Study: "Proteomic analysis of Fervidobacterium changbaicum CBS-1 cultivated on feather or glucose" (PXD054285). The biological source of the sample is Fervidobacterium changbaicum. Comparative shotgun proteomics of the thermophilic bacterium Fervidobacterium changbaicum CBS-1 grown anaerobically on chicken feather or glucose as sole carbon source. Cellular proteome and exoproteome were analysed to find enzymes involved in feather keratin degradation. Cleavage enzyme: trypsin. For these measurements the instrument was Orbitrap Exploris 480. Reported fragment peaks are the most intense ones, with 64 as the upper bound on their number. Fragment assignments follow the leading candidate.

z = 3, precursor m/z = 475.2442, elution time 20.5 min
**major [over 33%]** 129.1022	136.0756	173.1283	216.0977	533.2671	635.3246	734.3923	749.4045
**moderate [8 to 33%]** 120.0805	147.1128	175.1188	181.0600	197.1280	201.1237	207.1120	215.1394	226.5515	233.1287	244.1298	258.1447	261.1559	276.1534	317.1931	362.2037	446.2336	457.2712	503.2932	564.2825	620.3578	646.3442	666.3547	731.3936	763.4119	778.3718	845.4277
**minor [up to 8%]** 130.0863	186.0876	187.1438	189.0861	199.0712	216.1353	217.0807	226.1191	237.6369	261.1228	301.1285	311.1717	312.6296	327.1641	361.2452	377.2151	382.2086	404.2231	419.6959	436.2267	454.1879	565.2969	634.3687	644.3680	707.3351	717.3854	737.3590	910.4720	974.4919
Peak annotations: {"136.0756": "immonium Y", "175.1188": "y1", "207.1120": "a2", "317.1931": "y3", "446.2336": "y4", "533.2671": "y5", "707.3351": "b6", "717.3854": "y7", "778.3718": "b7", "974.4919": "y9"}
Possible identities:
#1 AYSKEQAISEAAR	near certain, 99%
Modifications: none | Error: +0.3 ppm | Explained intensity: 17% | Bond coverage: 7 of 12 | Protein match: 4Fe-4S dicluster domain-containing protein (CBS1_07675, A0ABX5QT49) | Location: 183-195 | Taxon: Fervidobacterium changbaicum